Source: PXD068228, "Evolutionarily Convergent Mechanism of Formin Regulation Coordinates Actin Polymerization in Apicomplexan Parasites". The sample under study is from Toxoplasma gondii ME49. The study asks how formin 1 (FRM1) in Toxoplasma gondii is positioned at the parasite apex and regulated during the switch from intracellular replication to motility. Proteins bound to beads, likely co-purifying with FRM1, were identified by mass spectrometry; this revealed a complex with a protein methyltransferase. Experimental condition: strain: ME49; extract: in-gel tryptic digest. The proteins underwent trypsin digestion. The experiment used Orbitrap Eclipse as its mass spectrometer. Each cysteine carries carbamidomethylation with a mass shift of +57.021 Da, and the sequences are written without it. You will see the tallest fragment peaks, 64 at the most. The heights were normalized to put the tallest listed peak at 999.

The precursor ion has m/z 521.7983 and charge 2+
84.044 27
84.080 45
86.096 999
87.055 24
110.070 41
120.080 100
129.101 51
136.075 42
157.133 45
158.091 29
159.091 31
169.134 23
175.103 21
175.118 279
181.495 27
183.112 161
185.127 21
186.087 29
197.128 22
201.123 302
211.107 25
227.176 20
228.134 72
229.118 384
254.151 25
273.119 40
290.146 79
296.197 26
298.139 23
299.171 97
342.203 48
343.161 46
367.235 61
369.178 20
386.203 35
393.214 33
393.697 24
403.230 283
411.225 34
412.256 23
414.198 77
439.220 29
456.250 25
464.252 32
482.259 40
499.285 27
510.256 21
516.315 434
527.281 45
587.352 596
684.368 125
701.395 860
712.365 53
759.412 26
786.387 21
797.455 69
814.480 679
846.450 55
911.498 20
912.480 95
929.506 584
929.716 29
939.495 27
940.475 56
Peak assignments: 175.118 y(1)+ +R, 290.146 y(2)+ +D, 403.230 y(3)+ +L, 516.315 y(4)+ +L, 587.352 y(5)+ +A, 701.395 y(6)+ +N, 814.480 y(7)+ +L, 929.506 y(8)+ +D, 229.118 b(2)+ +LD, 342.203 b(3)+ +L, 456.250 b(4)+ +N, 527.281 b(5)+ +A, 158.091 y(1)-NH3+, 273.119 y(2)-NH3+, 386.203 y(3)-NH3+, 499.285 y(4)-NH3+, 684.368 y(6)-NH3+, 797.455 y(7)-NH3+, 911.498 y(8)-H2O+, 912.480 y(8)-NH3+, 211.107 b(2)-H2O+, 439.220 b(4)-NH3+, 510.256 b(5)-NH3+, 201.123 a(2)+, 157.133 int AL-CO, 185.127 int AL, 186.087 int NA, 227.176 int LL, 228.134 int LN, 299.171 int LNA, 343.161 int DLN, 412.256 int LNAL, 414.198 int DLNA, 86.096 immonium L/I, 87.055 immonium N
Peptide: LDLNALLDR
Reliability: 99%
Could also be: none
Modified residues: none
Calculated mass: 1041.5819 Da
Mass error: +0.2 ppm
Matched intensity: 85%
Bonds covered: 8 of 8
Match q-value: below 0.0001
Source protein: KOW motif domain-containing protein (TGME49_233000, S8GAM4)
Residues: 368-376
Protein's organism: Toxoplasma gondii
Residues whose order the peaks leave open: none